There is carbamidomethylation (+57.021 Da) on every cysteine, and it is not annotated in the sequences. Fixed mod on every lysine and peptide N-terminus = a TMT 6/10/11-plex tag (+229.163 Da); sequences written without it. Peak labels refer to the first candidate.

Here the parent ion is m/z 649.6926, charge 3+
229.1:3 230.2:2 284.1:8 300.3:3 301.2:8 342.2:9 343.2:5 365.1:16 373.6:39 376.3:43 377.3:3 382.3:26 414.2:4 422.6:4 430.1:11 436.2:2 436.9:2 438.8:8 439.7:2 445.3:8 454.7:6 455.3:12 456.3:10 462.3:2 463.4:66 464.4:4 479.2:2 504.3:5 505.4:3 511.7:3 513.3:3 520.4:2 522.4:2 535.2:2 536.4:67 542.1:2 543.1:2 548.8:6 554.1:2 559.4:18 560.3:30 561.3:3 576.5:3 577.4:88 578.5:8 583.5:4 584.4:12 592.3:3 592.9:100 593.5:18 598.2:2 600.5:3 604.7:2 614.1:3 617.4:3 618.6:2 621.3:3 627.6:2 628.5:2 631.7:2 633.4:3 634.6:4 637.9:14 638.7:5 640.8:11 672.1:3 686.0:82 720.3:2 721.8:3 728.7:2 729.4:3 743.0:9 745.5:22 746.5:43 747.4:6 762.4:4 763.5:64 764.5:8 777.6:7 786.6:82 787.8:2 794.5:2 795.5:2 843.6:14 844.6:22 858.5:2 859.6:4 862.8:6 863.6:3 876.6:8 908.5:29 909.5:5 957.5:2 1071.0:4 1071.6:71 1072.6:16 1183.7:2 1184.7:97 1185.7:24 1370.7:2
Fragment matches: 376.3 (y1) | 377.3 (y1 13C) | 382.3 (y4(2+)) | 438.8 (y5(2+)) | 445.3 (y2-H2O) | 463.4 (y2) | 464.4 (y2 13C) | 536.4 (b7(2+)) | 559.4 (y3-H2O) | 560.3 (y3-NH3) | 561.3 (y3-NH3 13C) | 577.4 (y3) | 578.5 (y3 13C) | 592.9 (b8(2+)) | 686.0 (b9(2+)) | 743.0 (b10(2+)) | 745.5 (b5) | 746.5 (y10(2+)) | 763.5 (y4) | 764.5 (y4 13C) | 786.6 (b11(2+)) | 859.6 (y5-NH3) | 876.6 (y5) | 908.5 (b6) | 909.5 (b6 13C) | 1071.6 (b7) | 1072.6 (b7 13C) | 1184.7 (b8) | 1185.7 (b8 13C)
Candidate: LISSDYYIWNSK
Posterior probability: 99%
PTMs: only the fixed ones
Molecular formula: C86[13C]8H141N17[15N]2O25
Monoisotopic mass: 1946.0555 Da
Matched intensity: 73%
Bonds covered: 8 of 11
Protein match: AP-5 complex subunit mu-1 (AP5M1, Q9H0R1)
Precursor neutral mass: 1946.056 Da

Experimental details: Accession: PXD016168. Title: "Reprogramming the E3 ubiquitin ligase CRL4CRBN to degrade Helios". organism=Homo sapiens. Experimental condition: run type: fraction series; strain: Jurkat; material: cells; health: T-cell acute lymphoblastic leukemia cell line; time: 4 hours; tmt channels: vehicle (DMSO) x3, ALV1 1 µM, ALV2 1 µM; fraction: 24. The enzyme used for digestion was trypsin. Tandem mass spectra were obtained on Orbitrap Fusion Lumos by means of CID fragmentation. Fragments were measured at unit resolution, so match them within 0.5 m/z.